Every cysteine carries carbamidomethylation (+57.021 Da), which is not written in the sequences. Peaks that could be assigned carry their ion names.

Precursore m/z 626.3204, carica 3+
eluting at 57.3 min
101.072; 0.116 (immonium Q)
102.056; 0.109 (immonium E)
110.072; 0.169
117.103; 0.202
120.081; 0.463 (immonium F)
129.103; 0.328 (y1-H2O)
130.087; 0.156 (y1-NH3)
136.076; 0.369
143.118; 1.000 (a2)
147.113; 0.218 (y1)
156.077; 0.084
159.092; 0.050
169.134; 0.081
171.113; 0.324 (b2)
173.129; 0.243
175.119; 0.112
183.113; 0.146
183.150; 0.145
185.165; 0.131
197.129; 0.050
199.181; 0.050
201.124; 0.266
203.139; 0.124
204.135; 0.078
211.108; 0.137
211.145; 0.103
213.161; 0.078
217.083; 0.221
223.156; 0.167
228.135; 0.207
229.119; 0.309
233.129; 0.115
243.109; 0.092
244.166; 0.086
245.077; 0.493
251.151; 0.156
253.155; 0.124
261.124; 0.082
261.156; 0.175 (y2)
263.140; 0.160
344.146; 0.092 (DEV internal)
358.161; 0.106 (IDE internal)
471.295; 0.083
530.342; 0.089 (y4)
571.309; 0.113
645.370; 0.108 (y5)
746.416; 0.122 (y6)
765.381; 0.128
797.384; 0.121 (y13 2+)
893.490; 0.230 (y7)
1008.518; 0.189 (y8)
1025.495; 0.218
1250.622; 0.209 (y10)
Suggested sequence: GLIDEVNQDFTN[Deamidated]RINK - 98%
Mass error: +3.6 ppm; Backbone bonds with an ion: 10 of 15; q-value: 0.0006; Protein match: Fibrinogen alpha chain (FGA, A0A3Q2HTG2); Position in protein: 69-84; Species: Equus caballus; Measured neutral mass: 1875.939 Da

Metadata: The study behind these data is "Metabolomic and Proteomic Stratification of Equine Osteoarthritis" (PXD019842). Sampled organism(s): Equus caballus. Sample details: material: synovial fluid; extract: ProteoMiner depleted. The digestion used trypsin. Acquired on Q Exactive.